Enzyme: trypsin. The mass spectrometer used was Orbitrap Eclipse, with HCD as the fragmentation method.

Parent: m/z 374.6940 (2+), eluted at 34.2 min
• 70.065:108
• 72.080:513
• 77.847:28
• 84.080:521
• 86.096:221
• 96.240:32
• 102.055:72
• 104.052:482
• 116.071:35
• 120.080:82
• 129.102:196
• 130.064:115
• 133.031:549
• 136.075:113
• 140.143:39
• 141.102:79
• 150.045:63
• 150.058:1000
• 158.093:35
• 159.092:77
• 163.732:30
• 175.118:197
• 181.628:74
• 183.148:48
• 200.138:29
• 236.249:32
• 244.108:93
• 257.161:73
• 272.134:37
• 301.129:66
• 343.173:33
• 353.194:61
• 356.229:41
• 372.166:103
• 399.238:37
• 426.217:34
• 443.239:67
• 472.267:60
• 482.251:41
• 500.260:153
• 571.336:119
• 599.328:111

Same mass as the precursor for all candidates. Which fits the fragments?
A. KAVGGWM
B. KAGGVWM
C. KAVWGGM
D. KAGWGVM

D: KAGWGVM.

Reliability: 95%
Annotation:
V immonium	72.08
K-NH3 immonium	84.08
M immonium	104.05
y1	150.06
W immonium	159.09
b2	200.14
internal-GW	244.11
b3	257.16
internal-GWG	301.13
internal-WGV	343.17
internal-AGWG	372.17
b4-NH3	426.22
b4	443.24
a5	472.27
b5-H2O	482.25
b5	500.26
a6	571.34
b6	599.33